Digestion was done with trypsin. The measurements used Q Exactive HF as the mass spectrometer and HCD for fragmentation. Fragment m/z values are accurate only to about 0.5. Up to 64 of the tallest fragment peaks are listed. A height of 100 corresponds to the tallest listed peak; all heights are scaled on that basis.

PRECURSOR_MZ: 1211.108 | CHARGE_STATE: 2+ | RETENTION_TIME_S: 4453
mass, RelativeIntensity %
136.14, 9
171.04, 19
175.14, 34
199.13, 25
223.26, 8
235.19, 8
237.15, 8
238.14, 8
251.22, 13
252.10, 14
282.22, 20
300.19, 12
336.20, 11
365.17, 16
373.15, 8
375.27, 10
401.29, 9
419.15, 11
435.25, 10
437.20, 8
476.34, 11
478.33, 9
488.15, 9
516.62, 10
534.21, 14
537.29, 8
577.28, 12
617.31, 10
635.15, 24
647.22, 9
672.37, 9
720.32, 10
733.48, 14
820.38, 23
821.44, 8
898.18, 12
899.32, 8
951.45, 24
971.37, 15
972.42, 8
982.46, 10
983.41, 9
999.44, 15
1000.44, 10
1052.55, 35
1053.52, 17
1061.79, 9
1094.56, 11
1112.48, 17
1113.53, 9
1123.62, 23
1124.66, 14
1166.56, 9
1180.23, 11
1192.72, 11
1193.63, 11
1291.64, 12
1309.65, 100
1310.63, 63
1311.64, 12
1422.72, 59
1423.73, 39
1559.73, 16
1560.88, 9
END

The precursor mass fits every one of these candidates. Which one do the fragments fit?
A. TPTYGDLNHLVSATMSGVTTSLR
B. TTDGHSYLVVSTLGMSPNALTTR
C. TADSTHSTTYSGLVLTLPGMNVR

A, i.e. TPTYGDLNHLVSATMSGVTTSLR.

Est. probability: 99%
Fragment matches: 136.14 [Imm-Y]; 171.04 [a2]; 175.14 [y1]; 199.13 [b2]; 282.22 [b3-H2O]; 300.19 [b3]; 375.27 [y3]; 435.25 [a4]; 476.34 [y4]; 577.28 [y5]; 617.31 [b6-H2O]; 635.15 [b6]; 720.32 [a7]; 733.48 [y7]; 820.38 [y8]; 821.44 [y8 13C]; 951.45 [y9]; 982.46 [b9-NH3]; 999.44 [b9]; 1000.44 [b9 13C]; 1052.55 [y10]; 1053.52 [y10 13C]; 1061.79 [y20++]; 1094.56 [b10-H2O]; 1112.48 [b10]; 1113.53 [b10 13C]; 1123.62 [y11]; 1124.66 [y11 13C]; 1291.64 [y13-H2O]; 1309.65 [y13]; 1310.63 [y13 13C]; 1422.72 [y14]; 1423.73 [y14 13C]; 1559.73 [y15]; 1560.88 [y15 13C]